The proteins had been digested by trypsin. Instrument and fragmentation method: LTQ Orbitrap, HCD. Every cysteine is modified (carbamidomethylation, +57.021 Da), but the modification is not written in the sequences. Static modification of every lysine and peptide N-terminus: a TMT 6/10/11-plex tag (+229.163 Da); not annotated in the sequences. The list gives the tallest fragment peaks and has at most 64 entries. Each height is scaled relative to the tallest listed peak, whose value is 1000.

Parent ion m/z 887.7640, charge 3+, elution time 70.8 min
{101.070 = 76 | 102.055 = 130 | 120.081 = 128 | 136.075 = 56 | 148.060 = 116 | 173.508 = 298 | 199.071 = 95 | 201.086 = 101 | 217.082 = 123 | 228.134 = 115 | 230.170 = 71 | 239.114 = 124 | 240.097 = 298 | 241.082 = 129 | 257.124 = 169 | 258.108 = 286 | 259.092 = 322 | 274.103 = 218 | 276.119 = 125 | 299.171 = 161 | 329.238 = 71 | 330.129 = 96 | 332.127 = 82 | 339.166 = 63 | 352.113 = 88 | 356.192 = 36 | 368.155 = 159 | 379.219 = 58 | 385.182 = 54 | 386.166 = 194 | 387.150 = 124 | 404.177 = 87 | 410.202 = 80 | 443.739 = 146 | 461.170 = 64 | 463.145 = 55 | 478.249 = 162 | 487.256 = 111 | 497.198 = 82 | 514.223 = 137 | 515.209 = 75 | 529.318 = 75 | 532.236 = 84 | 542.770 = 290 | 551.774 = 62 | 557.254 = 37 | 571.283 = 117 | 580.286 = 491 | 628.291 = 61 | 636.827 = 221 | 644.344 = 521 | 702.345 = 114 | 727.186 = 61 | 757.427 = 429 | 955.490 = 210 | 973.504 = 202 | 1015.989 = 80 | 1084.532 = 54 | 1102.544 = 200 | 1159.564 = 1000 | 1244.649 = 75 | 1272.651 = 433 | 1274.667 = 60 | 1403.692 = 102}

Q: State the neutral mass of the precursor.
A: With 1.00728 as the proton mass, (m/z − 1.00728) × 3 = 2660.270 Da.

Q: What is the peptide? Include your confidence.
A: {"VAEDLESEGLMAEEVQAVQQQE": "99%"}

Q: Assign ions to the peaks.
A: {"1159.564": "b9", "644.344": "b4", "1272.651": "b10", "757.427": "b5", "259.092": "y2-NH3", "258.108": "y2-H2O", "274.103": "internal SEG", "955.490": "b7-H2O", "973.504": "b7", "1102.544": "b8", "386.166": "y3-H2O", "257.124": "internal QQ", "299.171": "internal VQA", "514.223": "y4-H2O", "102.055": "imm. E", "276.119": "y2", "387.150": "y3-NH3", "217.082": "internal ES", "148.060": "y1", "228.134": "internal VQ", "702.345": "y6", "1403.692": "b11", "201.086": "internal AE", "330.129": "internal AEE", "199.071": "internal ES-H2O", "404.177": "y3", "532.236": "y4", "332.127": "internal MAE", "101.070": "imm. Q", "1244.649": "a10", "515.209": "y4-NH3", "529.318": "b3", "230.170": "intact tag", "329.238": "b1", "461.170": "internal MAEE", "385.182": "internal QQQ", "1084.532": "b8-H2O", "356.192": "internal VQQ"}

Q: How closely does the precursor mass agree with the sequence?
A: The error is +0.4 ppm relative to the theoretical m/z of 887.7636.

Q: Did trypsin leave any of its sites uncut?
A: No.

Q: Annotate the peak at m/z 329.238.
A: The ion b1 accounts for m/z 329.238: the first residue (V), charge 1+.

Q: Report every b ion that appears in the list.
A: b1, b3, b4, b5, b7, b8, b9, b10 and b11.